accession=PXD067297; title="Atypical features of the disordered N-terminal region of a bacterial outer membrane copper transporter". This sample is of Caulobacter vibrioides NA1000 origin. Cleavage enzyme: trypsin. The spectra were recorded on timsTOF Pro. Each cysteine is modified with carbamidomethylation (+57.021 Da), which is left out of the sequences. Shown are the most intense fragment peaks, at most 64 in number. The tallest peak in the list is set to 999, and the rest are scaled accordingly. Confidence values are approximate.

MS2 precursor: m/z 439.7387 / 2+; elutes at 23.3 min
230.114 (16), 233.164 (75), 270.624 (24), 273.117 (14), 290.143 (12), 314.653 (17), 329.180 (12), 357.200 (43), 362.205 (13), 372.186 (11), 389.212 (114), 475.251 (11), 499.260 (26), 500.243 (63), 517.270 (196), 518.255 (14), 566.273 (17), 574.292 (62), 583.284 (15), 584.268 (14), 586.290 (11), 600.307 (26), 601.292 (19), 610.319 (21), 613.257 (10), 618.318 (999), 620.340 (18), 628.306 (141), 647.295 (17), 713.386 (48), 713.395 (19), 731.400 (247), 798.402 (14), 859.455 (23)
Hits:
  FLTQVDR	confident, 99%
Mods: none
Monoisotopic mass: 877.4658 Da
Error: -3.3 ppm
Neutral mass: 877.463 Da
Peptide ends: one end was not made by the enzyme
Identified fragments: 230.114 -> int. TQ, 233.164 -> a(2), 273.117 -> y(2)-NH3, 290.143 -> y(2), 329.180 -> int. TQV, 357.200 -> y(6)-H2O²⁺, 362.205 -> b(3), 372.186 -> y(3)-NH3, 389.212 -> y(3), 499.260 -> y(4)-H2O, 500.243 -> y(4)-NH3, 517.270 -> y(4), 600.307 -> y(5)-H2O, 601.292 -> y(5)-NH3, 618.318 -> y(5), 713.395 -> y(6)-H2O, 731.400 -> y(6)